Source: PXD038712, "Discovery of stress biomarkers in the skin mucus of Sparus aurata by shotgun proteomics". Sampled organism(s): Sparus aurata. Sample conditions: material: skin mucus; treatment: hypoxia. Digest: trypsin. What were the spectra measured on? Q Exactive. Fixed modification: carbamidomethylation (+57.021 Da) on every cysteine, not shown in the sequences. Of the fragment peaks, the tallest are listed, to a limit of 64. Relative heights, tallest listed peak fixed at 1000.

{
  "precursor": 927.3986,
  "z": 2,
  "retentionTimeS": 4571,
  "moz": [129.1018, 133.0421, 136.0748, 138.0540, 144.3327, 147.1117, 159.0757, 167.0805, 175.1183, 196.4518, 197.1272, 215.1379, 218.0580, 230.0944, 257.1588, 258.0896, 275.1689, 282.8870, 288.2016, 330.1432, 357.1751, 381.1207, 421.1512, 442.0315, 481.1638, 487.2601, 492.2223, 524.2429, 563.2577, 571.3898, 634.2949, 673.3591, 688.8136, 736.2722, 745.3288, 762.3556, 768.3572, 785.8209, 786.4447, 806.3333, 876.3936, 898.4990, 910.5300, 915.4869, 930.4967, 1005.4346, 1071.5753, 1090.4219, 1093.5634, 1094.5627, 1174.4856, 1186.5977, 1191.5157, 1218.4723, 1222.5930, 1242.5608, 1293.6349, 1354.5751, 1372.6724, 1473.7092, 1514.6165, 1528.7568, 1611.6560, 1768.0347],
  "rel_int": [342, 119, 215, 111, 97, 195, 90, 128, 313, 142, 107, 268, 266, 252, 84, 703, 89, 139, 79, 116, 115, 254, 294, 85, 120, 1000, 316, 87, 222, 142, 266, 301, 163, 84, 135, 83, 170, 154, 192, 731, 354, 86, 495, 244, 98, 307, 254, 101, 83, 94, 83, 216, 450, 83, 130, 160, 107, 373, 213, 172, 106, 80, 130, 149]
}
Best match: EIPCYWENQAAGCQK, probability 0.99
Modifications: only the fixed ones; Molecular formula: C79H116N22O26S2; Backbone bonds with an ion: 12 of 14; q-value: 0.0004; Protein's organism: Sparus aurata
Fragment assignments: 806.3333 (y13++), 1191.5157 (y10), 1354.5751 (y11), 876.3936 (y8), 129.1018 (y1-H2O), 492.2223 (y4), 1005.4346 (y9), 421.1512 (internal PCY), 215.1379 (a2), 634.2949 (y6), 563.2577 (y5), 136.0748 (immonium Y), 147.1117 (y1), 745.3288 (y7-NH3), 1611.6560 (y13), 133.0421 (immonium C(cam)), 1514.6165 (y12), 275.1689 (y2), 257.1588 (y2-H2O), 736.2722 (internal PCYWE), 762.3556 (y7), 1174.4856 (y10-NH3)